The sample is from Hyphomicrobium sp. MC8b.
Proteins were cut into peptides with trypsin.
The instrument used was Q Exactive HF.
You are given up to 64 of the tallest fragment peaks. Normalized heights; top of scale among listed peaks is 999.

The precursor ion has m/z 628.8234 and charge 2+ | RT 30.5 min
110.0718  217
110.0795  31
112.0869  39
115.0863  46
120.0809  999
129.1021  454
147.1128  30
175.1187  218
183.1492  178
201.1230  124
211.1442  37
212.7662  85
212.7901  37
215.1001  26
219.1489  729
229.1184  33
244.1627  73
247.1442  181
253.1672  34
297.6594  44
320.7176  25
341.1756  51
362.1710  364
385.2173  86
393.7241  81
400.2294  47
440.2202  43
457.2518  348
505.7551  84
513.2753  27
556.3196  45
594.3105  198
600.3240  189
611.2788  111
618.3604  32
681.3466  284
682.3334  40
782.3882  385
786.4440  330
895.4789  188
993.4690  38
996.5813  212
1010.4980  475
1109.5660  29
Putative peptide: FVDLTSHGPQR
Match confidence: 0.99
Modifications: none
Monoisotopic mass: 1255.6309 Da
Mass error: +1.0 ppm
Intensity explained: 70%
Bonds covered: 9 of 10
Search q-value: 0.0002
Precursor neutral mass: 1255.632 Da
Explained peaks: Imm-F 120.0809, a_2 219.1489, y_9 1010.4980, y_7 782.3882, b_3 362.1710, y_4 457.2518, y_6 681.3466, y_1 175.1187, Imm-H 110.0718, y_5 594.3105, y_8 895.4789, b_2 247.1442, internal-DL-CO 201.1230, y_9^2+ 505.7551, y_6^2+ 341.1756, y_3 400.2294, y_5^2+ 297.6594, y_4-NH3 440.2202, Imm-R-NH3 112.0869, y_9-NH3 993.4690, internal-DL 229.1184, y_10 1109.5660